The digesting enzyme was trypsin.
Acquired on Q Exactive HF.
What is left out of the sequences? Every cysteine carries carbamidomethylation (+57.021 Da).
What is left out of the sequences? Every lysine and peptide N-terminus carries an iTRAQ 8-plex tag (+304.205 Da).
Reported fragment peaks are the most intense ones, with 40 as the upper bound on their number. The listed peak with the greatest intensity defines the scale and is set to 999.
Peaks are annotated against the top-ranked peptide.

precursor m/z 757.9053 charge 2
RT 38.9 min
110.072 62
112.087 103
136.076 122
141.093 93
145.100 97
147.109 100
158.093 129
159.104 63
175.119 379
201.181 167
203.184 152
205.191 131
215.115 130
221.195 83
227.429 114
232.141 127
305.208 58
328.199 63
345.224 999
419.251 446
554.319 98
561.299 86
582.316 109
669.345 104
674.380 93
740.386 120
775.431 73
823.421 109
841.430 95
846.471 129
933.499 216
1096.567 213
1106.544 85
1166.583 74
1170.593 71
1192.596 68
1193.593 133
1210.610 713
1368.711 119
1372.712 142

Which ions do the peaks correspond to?
175.119	y1 +R
232.141	y2 +G
345.224	y3 +L
561.299	y5 +TD
674.380	y6 +L
775.431	y7 +T
846.471	y8 +A
933.499	y9 +S
1096.567	y10 +Y
419.251	b1 +N
582.316	b2 +Y
669.345	b3 +S
740.386	b4 +A
841.430	b5 +T
1170.593	b8 +LTD
158.093	y1-NH3
215.115	y2-NH3
328.199	y3-NH3
823.421	b5-H2O
554.319	a2
112.087	immonium R-NH3
136.076	immonium Y

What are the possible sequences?
NYSATLTDLGR
ID confidence: confident